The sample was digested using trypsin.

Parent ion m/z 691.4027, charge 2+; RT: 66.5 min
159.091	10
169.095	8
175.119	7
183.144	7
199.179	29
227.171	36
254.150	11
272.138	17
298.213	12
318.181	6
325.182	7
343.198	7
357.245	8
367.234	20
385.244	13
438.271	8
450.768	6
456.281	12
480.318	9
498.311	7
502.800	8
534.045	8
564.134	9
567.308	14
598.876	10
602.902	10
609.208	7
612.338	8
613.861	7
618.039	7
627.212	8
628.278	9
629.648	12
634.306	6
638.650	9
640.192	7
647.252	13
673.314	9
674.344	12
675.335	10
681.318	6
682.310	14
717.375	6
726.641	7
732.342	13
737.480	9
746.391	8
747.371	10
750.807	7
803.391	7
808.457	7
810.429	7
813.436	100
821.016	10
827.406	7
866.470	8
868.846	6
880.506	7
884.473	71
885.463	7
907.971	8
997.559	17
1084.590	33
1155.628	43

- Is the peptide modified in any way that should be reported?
  No reportable modification.

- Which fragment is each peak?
  159.091 (imm W), 169.095 (int. AP), 175.119 (y1), 199.179 (a2), 272.138 (y2-NH3), 298.213 (b3), 343.198 (int. ASIA), 367.234 (b4-H2O), 385.244 (b4), 480.318 (b5-H2O), 813.436 (y7), 884.473 (y8), 997.559 (y9), 1084.590 (y10), 1155.628 (y11)

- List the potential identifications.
  ILASIAPALWGNR (very high)

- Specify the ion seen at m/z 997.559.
  m/z 997.559 = y9; the last 9 residues (IAPALWGNR), charge 1+.